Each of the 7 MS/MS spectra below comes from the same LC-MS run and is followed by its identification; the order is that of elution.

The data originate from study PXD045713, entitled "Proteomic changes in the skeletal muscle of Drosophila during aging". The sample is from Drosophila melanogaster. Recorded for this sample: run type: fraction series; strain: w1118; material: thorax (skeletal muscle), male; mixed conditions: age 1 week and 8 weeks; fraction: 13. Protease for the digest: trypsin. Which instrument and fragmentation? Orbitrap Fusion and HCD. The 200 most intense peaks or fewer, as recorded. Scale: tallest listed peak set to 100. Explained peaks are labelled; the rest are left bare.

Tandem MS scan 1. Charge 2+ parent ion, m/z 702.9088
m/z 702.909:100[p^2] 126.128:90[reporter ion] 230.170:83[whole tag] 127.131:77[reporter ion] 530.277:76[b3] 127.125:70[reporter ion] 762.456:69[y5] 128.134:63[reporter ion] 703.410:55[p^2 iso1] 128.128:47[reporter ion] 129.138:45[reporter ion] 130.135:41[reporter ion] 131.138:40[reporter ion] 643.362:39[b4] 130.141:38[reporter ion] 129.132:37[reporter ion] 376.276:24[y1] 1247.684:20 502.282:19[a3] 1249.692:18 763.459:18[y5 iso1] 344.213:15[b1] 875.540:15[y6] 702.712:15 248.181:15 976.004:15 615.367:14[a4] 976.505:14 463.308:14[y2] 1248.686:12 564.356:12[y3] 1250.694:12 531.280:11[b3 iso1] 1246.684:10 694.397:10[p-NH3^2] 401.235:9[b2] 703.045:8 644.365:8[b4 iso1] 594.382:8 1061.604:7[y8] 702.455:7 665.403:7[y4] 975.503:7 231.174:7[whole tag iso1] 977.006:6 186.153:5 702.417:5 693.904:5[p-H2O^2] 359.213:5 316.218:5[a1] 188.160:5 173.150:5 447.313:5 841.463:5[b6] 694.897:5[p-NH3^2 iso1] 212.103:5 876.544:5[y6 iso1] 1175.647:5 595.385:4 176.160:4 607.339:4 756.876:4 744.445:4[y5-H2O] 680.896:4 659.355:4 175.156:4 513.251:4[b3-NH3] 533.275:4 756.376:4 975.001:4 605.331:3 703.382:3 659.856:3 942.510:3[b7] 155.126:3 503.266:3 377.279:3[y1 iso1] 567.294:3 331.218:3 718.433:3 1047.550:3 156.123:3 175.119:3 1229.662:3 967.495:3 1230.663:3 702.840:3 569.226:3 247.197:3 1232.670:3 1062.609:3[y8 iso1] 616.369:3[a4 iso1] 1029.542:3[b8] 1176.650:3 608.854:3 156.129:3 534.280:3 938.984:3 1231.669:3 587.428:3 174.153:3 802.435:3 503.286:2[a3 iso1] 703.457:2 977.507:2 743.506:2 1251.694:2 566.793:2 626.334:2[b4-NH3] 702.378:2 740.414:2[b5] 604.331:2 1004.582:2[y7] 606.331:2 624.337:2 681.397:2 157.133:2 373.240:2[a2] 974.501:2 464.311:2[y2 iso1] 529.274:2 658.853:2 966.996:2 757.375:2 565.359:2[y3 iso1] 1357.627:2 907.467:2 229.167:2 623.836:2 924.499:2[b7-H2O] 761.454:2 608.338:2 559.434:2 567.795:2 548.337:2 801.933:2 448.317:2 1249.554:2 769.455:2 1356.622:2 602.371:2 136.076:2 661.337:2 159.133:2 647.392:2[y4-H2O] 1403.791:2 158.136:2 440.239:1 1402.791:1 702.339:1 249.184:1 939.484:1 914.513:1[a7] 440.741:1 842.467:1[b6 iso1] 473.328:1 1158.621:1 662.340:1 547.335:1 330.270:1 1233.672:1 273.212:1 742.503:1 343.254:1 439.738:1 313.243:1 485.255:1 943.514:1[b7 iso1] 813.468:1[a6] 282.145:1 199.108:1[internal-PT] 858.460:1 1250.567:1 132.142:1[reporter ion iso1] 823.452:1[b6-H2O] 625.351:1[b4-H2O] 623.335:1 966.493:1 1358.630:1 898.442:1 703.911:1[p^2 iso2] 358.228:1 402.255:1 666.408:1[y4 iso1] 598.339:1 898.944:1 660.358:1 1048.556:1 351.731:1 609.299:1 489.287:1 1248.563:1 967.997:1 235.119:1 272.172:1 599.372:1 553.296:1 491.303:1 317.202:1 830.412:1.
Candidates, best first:
1) [+229.1629]-NGELPTTSK[+229.1629], probability 99%
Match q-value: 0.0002; Order not shown by the fragments: none

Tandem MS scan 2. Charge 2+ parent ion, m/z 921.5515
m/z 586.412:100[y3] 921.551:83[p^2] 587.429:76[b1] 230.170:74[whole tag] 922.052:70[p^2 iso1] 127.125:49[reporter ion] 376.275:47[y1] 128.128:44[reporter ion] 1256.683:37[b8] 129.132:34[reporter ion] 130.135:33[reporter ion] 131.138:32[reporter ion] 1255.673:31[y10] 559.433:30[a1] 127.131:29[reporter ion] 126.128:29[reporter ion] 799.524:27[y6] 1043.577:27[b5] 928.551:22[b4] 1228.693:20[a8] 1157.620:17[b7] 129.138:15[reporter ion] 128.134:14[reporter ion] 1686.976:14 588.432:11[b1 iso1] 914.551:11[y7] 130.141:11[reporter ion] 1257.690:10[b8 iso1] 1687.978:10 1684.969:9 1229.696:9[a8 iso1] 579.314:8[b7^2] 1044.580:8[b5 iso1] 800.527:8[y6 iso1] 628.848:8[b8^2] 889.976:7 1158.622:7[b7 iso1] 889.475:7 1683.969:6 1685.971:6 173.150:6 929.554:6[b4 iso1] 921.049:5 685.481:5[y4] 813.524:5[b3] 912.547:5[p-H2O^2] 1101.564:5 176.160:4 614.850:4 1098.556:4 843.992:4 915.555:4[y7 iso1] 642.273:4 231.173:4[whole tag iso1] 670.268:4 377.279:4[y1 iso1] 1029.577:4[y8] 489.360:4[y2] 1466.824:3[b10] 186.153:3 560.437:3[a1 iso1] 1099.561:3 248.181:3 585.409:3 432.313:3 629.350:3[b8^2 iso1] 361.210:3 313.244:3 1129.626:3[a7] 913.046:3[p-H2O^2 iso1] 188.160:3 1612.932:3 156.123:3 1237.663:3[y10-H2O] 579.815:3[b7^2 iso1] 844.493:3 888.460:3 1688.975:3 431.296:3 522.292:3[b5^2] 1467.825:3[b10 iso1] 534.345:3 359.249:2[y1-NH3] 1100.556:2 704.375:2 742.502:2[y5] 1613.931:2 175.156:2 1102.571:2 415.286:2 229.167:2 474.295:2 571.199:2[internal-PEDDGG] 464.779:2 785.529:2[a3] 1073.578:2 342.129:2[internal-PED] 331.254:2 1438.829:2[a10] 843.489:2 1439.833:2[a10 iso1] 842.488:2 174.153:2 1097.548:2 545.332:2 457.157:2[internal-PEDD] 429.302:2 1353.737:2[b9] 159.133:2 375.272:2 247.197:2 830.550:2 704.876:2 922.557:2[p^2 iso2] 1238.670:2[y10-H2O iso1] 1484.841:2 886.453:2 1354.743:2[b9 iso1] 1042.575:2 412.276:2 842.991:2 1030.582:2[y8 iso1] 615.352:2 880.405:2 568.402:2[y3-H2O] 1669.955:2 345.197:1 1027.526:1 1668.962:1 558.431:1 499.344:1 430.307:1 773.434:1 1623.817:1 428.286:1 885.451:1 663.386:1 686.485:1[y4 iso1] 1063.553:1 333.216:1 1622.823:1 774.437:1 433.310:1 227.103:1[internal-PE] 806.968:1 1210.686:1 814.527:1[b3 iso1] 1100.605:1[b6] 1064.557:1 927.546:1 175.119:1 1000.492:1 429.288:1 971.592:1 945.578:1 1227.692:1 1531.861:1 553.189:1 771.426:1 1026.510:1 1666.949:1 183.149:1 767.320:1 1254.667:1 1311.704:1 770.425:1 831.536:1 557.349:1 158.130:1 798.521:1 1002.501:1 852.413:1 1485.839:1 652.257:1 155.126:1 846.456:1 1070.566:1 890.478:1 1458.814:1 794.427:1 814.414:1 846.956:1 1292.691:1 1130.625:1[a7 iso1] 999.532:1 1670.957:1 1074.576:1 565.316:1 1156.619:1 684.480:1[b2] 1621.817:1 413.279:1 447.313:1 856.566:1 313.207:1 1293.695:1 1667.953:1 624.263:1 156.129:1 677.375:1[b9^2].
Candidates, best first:
1) [+229.1629]-K[+229.1629]PEDDGGVPIK[+229.1629], probability 99%
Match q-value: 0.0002; Order not shown by the fragments: none

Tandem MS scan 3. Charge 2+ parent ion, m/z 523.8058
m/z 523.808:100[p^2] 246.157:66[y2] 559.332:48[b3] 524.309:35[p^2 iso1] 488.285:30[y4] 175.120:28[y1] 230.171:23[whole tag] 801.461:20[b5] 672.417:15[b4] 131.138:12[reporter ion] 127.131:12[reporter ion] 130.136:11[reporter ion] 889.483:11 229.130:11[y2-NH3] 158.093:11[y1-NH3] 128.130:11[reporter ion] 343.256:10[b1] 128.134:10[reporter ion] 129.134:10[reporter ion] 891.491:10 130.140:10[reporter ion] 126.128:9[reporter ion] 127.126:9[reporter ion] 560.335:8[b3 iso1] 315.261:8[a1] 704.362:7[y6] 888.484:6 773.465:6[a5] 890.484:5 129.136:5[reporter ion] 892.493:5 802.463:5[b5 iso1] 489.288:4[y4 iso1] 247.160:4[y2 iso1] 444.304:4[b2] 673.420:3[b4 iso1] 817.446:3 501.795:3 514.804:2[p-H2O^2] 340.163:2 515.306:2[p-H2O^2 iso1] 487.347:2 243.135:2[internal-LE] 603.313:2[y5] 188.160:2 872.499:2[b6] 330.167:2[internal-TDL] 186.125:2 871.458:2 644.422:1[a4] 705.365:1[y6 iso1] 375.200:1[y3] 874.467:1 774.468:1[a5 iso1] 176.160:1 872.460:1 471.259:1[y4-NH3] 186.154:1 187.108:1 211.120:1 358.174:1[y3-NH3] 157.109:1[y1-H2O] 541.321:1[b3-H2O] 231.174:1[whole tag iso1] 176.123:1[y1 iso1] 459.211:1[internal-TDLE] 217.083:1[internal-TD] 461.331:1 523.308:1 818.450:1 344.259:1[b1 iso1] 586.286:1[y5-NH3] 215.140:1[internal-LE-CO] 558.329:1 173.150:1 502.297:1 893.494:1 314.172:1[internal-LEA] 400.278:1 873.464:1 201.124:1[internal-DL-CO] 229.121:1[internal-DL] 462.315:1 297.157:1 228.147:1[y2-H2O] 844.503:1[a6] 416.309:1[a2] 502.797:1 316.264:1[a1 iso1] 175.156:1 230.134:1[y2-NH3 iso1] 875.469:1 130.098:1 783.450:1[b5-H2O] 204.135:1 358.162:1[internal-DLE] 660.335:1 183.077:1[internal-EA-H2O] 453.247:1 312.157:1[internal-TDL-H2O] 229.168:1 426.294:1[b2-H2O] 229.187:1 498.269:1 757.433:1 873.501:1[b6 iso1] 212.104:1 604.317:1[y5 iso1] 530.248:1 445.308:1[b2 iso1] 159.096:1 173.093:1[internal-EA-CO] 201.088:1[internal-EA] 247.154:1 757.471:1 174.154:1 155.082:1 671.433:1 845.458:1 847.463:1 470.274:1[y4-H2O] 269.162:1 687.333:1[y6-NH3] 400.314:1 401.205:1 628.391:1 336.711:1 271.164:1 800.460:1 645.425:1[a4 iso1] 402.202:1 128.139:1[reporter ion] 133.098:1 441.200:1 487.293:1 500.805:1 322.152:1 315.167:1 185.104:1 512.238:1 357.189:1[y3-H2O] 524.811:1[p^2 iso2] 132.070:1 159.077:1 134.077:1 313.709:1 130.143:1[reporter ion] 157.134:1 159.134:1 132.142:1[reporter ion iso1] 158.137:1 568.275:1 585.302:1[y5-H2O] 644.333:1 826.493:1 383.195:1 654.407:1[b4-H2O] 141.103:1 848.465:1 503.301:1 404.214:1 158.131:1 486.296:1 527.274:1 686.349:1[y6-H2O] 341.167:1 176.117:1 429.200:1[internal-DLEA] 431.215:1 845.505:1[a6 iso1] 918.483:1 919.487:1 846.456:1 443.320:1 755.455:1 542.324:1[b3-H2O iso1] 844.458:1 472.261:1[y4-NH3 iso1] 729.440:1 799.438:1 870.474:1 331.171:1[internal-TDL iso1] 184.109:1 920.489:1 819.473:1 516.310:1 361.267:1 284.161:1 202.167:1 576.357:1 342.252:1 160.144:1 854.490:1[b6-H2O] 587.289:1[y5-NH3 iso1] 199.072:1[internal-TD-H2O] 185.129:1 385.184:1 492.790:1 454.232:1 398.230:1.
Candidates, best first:
1) [+229.1629]-LTDLEAR, probability 99%
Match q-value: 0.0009; Order not shown by the fragments: none

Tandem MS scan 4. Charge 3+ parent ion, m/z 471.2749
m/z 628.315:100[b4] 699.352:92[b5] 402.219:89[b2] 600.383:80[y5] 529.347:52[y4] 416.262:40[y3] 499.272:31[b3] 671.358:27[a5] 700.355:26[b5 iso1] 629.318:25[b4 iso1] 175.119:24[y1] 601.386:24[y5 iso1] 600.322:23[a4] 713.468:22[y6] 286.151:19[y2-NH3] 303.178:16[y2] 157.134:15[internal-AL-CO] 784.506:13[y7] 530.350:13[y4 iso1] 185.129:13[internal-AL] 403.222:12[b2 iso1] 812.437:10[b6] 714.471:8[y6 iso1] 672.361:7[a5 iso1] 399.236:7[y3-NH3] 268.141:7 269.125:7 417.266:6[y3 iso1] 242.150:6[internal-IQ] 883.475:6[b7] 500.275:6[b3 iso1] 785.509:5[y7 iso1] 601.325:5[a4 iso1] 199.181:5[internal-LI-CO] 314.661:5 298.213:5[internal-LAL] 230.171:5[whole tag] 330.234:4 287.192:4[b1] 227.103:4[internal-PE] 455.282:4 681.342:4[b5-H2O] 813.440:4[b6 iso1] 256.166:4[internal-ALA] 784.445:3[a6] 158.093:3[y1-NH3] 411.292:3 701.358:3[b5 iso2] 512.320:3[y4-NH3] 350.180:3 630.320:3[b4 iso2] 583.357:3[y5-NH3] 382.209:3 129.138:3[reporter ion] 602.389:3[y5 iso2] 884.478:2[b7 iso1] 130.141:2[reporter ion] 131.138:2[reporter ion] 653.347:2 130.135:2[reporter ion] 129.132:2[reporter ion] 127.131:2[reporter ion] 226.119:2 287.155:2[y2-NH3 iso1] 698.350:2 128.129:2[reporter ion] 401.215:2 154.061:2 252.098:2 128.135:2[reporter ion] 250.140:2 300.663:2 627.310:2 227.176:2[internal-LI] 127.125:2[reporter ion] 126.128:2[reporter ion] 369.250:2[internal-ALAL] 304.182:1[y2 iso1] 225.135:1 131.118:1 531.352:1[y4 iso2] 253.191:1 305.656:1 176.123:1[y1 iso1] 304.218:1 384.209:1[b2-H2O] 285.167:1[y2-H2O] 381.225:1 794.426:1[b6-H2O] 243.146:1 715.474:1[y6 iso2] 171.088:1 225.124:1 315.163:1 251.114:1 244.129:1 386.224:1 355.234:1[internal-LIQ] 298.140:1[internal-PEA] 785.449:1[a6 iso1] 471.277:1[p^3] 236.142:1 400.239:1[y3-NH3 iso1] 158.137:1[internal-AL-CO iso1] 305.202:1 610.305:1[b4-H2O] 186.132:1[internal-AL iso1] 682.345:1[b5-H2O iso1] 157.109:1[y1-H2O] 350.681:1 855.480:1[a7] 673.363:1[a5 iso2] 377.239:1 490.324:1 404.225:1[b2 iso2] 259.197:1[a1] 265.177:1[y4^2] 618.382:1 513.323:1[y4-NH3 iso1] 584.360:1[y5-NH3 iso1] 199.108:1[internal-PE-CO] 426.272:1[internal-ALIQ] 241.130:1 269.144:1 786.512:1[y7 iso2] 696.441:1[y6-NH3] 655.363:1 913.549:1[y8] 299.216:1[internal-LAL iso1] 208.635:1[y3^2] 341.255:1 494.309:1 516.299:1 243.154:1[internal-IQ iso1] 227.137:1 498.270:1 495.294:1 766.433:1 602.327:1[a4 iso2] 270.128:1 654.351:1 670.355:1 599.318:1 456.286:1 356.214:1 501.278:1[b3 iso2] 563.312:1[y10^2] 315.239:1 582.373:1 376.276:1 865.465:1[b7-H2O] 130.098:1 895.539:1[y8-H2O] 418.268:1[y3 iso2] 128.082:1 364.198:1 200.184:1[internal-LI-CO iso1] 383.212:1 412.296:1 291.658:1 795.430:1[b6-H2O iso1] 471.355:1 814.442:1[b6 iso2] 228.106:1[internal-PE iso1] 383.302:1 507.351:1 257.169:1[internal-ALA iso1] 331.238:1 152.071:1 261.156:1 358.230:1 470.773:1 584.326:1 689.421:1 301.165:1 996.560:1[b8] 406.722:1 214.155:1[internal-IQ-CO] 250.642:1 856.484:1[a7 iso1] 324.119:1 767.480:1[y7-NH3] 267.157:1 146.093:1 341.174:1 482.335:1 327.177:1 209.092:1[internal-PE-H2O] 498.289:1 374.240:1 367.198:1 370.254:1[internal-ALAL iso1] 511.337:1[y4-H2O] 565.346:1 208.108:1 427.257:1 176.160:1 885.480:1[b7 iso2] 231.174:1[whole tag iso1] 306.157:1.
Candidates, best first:
1) [+229.1629]-GDPEALALIQR, probability 99%
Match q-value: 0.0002; Order not shown by the fragments: none

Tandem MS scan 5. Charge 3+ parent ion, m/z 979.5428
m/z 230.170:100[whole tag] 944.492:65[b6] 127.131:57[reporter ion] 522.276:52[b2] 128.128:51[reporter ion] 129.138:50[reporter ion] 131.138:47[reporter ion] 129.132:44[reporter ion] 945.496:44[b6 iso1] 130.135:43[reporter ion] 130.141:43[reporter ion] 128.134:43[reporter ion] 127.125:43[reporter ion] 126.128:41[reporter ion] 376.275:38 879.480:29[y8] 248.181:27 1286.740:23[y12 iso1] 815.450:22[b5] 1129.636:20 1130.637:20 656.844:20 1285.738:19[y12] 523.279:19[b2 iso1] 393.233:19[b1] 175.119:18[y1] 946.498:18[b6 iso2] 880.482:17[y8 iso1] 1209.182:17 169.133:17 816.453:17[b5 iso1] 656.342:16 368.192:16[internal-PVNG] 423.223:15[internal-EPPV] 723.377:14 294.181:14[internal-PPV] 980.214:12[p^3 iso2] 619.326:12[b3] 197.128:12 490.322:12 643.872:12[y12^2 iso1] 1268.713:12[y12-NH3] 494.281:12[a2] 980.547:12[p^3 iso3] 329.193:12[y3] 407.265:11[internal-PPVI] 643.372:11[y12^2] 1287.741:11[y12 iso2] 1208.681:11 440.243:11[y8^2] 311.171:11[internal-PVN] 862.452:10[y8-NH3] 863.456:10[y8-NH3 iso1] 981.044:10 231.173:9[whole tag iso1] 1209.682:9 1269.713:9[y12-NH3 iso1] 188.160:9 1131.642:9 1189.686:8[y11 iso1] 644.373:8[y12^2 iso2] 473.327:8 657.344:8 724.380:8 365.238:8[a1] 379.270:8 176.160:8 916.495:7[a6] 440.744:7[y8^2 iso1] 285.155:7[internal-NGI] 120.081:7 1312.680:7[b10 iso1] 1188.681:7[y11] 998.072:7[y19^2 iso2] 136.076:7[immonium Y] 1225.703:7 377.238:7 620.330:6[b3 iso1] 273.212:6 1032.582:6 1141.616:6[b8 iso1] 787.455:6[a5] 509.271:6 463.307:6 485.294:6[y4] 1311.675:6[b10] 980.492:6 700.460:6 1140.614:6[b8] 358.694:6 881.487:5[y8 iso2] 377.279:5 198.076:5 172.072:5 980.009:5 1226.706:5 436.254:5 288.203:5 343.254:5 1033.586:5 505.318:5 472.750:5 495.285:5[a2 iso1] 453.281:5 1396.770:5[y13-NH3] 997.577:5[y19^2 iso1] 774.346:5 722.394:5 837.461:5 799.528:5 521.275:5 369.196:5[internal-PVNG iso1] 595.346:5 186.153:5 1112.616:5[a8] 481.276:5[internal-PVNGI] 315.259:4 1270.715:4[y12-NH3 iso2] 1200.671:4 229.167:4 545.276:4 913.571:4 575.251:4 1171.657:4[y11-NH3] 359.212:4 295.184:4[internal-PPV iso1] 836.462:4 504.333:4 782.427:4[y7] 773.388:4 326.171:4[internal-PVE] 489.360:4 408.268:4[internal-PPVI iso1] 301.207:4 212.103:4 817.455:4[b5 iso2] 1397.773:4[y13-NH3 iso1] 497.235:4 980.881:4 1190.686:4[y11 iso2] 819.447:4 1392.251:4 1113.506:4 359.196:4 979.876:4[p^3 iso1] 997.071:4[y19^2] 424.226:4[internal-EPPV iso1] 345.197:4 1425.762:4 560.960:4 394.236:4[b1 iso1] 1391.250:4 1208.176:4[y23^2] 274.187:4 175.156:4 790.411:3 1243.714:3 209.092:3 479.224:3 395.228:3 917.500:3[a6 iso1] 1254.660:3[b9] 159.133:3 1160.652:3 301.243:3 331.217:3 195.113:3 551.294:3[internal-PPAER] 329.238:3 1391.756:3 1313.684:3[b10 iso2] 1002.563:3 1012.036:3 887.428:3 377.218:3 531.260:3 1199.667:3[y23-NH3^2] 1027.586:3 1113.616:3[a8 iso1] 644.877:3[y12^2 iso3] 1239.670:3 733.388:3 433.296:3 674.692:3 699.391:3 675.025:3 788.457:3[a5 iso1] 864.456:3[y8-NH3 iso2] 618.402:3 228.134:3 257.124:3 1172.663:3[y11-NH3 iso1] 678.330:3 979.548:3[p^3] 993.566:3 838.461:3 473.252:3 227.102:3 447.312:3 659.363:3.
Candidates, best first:
1) [+229.1629]-YEPPVEPVNGIVQPPVIPPAERPGR, probability 99%
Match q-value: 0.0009; Order not shown by the fragments: P4-V5, P7-V8, I11-Q13, P15-I17, P19-E21, P23-G24

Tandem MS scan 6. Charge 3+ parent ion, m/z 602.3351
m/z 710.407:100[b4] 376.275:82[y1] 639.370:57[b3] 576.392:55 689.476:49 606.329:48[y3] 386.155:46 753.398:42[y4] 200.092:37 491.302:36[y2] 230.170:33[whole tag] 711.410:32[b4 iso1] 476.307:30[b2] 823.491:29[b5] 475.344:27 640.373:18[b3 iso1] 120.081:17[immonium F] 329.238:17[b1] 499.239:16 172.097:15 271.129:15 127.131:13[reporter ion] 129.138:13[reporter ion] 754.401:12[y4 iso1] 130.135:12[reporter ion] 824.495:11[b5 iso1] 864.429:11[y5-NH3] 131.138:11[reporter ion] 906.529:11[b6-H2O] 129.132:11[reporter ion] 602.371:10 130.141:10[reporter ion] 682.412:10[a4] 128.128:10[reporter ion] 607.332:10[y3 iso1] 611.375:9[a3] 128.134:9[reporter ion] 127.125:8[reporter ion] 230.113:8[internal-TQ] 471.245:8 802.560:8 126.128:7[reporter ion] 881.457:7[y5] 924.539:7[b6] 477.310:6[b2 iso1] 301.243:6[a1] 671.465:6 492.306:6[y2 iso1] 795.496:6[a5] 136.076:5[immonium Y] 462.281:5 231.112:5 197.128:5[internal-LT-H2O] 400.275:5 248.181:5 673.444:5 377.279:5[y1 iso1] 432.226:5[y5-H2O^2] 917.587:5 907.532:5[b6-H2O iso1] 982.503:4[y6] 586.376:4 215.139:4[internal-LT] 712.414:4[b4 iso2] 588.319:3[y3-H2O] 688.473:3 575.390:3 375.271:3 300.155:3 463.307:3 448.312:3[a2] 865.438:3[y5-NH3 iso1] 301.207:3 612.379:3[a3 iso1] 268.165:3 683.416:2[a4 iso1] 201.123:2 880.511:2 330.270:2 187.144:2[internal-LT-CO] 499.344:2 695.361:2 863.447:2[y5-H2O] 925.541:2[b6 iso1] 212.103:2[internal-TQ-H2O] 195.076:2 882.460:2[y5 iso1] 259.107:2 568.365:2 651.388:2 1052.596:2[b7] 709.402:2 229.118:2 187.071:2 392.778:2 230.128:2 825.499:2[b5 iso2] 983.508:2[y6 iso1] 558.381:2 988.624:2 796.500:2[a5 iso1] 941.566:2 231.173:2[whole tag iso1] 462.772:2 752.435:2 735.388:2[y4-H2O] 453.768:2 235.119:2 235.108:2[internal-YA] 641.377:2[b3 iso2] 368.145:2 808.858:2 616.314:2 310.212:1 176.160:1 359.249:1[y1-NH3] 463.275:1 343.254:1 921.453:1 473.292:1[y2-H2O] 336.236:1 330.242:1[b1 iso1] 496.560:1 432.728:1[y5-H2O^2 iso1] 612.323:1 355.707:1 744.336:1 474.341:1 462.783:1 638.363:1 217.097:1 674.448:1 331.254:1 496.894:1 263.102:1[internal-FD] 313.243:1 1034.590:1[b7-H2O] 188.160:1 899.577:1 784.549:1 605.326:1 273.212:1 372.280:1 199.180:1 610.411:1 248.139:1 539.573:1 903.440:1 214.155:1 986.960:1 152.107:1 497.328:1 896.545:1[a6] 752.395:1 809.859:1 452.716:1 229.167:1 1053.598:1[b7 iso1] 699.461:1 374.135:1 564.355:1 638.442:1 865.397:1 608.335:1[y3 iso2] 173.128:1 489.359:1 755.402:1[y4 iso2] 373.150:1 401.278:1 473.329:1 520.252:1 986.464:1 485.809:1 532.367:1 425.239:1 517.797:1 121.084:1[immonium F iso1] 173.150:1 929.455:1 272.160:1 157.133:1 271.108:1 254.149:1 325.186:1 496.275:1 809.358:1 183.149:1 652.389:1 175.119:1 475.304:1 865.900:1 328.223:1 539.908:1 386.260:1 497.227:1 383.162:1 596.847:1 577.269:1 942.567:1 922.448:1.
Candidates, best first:
1) [+229.1629]-VFYALTQFDDK[+229.1629], probability 99%
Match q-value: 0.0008; Order not shown by the fragments: none

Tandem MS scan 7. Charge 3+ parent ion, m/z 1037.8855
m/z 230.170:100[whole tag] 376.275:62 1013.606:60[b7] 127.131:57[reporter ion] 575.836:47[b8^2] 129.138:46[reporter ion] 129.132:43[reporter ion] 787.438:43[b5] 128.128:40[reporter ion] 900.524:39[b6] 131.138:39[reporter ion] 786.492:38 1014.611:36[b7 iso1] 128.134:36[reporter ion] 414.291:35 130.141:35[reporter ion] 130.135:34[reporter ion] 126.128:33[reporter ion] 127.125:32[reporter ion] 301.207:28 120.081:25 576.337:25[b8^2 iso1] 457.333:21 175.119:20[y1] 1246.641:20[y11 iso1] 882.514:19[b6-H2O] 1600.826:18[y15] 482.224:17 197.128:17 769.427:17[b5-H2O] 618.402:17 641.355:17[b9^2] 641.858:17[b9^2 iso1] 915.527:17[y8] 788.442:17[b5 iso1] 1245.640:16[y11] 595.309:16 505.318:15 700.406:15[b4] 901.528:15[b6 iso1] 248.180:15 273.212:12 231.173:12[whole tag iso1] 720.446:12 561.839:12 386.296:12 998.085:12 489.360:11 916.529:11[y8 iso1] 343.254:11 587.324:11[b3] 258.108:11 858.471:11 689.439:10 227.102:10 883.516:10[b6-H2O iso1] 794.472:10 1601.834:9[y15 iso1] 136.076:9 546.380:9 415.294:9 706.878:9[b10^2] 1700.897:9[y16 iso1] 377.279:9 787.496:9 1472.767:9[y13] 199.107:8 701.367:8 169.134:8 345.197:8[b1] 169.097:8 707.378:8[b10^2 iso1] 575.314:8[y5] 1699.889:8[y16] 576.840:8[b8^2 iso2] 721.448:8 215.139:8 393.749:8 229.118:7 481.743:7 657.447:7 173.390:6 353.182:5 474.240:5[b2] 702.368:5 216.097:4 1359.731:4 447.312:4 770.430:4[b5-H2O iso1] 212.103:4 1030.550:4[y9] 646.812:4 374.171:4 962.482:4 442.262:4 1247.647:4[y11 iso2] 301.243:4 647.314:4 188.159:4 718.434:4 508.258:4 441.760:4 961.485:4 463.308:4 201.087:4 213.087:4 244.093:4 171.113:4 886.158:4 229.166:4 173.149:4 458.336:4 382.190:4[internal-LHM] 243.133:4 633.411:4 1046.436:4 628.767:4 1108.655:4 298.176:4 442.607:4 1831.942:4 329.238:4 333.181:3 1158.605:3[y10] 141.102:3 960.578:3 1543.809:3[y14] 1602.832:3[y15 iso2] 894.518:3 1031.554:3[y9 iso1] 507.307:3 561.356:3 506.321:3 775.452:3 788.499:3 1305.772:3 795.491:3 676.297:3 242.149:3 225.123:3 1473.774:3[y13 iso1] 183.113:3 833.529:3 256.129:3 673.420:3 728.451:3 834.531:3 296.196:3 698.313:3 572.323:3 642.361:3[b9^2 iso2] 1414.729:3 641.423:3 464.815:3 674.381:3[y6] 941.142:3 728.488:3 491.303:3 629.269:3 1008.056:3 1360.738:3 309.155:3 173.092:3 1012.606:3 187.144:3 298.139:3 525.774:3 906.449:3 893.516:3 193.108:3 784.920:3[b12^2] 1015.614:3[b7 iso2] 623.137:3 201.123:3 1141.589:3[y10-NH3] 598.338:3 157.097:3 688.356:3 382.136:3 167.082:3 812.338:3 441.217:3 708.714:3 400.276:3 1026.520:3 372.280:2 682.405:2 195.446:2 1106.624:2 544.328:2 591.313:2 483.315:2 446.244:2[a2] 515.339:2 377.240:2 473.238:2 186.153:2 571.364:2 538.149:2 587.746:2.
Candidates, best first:
1) [+229.1629]-DELLSILHMMVGANISQDQLVSIAER, probability 99%
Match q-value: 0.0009; Order not shown by the fragments: N14-I15, Q19-L20, S22-E25